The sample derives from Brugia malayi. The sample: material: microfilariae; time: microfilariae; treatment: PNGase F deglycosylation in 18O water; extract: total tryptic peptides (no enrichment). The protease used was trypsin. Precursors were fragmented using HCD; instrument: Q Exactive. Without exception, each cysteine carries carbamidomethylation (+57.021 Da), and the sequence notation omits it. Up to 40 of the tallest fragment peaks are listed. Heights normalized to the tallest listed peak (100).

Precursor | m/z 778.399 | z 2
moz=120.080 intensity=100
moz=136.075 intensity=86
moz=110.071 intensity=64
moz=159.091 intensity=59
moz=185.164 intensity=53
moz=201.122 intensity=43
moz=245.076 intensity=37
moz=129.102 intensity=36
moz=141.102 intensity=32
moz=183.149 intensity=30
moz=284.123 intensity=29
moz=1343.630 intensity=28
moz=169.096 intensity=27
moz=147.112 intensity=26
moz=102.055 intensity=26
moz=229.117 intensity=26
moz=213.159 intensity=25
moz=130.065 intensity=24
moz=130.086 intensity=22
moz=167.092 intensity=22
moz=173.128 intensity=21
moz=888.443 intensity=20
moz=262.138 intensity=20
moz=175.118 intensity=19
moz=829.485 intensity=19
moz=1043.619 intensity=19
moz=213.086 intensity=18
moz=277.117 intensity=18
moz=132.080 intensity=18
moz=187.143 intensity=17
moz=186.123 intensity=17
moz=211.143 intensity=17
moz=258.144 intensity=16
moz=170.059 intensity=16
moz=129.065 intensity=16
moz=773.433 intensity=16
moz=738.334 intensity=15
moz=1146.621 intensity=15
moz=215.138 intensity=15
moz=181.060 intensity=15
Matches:
#1 VLGTEELFEYIDK [90%]
Mods: none | Molecular formula: C72H110N14O24 | Calculated monoisotopic mass: 1554.7817 Da | Share of listed intensity explained: 37% | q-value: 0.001 | Organism: Brugia malayi | Neutral mass: 1554.783 Da | Stretches of unproven order: V1-L2, G3-I11
Assigned peaks: y1 (147.11) | y2 (262.14) | y11 (1343.63) | b2 (213.16) | y1-H2O (129.10) | y1-NH3 (130.09) | a2 (185.16) | immonium E (102.06) | immonium F (120.08) | immonium Y (136.08)